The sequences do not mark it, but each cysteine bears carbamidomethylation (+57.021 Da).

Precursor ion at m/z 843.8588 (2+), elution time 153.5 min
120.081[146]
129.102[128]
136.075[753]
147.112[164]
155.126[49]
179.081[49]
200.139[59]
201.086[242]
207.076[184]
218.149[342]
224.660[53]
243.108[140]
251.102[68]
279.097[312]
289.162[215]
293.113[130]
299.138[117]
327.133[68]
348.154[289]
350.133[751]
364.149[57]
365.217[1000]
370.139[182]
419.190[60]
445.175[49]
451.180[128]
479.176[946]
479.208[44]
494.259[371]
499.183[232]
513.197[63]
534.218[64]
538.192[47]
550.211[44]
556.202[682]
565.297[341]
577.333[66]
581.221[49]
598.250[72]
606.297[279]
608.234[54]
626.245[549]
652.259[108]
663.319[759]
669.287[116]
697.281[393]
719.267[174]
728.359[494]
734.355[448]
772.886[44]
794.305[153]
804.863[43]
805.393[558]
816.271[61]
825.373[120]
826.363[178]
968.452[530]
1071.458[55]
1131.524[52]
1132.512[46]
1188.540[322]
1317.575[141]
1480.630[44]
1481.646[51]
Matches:
- [+43.0058]-YYEGYYAAGPGYGGR, secure, 99%
Error: -4.7 ppm
Species: Homo sapiens
Neutral mass: 1685.703 Da
Residues whose order the peaks leave open: P10-Y12, G13-R15
Fragment annotation: 136.075 Imm-Y, 179.081 a1, 207.076 b1, 289.162 y3, 350.133 internal YEG, 370.139 b2, 499.183 b3, 513.197 internal YEGY, 538.192 b4-H2O, 556.202 b4, 606.297 y6, 663.319 y7, 719.267 b5, 734.355 y8, 805.393 y9, 968.452 y10, 1131.524 y11, 1188.540 y12, 1317.575 y13, 1480.630 y14, 1481.646 y14 13C

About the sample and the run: The sample was sourced from Homo sapiens. Protein digestion was performed with trypsin. MS/MS fragmentation: HCD.